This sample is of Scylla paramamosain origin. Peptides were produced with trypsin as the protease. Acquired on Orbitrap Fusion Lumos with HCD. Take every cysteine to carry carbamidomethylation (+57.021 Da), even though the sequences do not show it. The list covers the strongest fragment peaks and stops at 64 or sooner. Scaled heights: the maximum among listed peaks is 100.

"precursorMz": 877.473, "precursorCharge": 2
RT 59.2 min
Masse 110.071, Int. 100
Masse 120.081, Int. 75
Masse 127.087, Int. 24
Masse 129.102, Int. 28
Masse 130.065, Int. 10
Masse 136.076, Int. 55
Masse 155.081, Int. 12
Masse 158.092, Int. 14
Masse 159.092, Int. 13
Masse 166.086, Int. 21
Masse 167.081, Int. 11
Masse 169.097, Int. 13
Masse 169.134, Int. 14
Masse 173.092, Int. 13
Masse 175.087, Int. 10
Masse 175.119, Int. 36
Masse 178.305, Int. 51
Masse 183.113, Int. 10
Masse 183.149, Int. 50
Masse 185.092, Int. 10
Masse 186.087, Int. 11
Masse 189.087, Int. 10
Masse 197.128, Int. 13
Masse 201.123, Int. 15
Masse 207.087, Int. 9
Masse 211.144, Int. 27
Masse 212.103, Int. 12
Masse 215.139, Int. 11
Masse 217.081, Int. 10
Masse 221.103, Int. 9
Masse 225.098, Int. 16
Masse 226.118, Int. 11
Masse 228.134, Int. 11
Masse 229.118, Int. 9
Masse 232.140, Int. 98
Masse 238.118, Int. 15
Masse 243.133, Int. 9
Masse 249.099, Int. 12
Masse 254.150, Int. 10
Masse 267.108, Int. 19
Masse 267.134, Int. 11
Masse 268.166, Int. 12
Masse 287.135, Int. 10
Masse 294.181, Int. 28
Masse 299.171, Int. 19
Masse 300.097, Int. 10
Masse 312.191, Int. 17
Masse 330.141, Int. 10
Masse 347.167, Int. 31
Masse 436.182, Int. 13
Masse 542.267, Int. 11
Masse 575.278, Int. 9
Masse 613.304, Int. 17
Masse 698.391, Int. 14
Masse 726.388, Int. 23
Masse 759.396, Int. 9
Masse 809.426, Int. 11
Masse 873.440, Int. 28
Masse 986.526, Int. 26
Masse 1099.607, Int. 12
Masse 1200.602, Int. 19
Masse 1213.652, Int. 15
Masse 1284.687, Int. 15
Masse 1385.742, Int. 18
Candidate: ASPLTANLLNALVEN(deam)GR
Reliability: near certain, 99%
Modifications: deamidation on N15 | Elemental formula: C75H128N22O26 | Intensity explained: 33% | Organism: Scylla paramamosain
Ions assigned:
| m/z | ion |
|---|---|
| 158.092 | y1-NH3 |
| 175.119 | y1 |
| 228.134 | a3 |
| 232.140 | y2 |
| 238.118 | b3-H2O |
| 287.135 | int. TAN |
| 294.181 | int. PLT-H2O |
| 299.171 | int. ANL |
| 312.191 | int. PLT |
| 330.141 | y3-NH3 |
| 347.167 | y3 |
| 575.278 | y5 |
| 759.396 | y7 |
| 873.440 | y8 |
| 986.526 | y9 |
| 1099.607 | y10 |
| 1213.652 | y11 |
| 1284.687 | y12 |
| 1385.742 | y13 |